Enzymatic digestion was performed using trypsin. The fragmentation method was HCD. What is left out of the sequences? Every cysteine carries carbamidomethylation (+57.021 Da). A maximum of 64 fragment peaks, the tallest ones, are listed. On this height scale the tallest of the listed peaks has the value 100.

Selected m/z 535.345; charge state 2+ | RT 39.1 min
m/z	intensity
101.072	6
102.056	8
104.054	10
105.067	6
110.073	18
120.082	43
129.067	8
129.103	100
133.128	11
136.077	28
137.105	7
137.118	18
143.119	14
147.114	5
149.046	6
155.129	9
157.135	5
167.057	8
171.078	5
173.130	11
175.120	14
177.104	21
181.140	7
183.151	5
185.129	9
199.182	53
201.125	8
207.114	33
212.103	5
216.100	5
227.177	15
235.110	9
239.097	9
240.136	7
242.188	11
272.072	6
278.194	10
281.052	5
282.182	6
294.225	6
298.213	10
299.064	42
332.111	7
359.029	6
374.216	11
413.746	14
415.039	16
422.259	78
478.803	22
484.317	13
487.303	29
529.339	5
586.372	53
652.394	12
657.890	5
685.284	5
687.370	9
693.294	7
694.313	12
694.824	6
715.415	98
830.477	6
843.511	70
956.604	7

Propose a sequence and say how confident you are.
LLKEVLQAR [near certain, 99%]

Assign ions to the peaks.
175.120 → y1+
374.216 → y3+
487.303 → y4+
586.372 → y5+
715.415 → y6+
843.511 → y7+
422.259 → y7++
956.604 → y8+
478.803 → y8++
227.177 → b2+
484.317 → b4+
413.746 → y7-NH3++
199.182 → a2+
242.188 → int. LK
101.072 → Q immonium
102.056 → E immonium

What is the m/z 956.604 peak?
Peak at m/z 956.604, assigned y8+: the last 8 residues (LKEVLQAR), charge 1+.

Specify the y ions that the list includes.
y1, y3, y4, y5, y6, y7 and y8.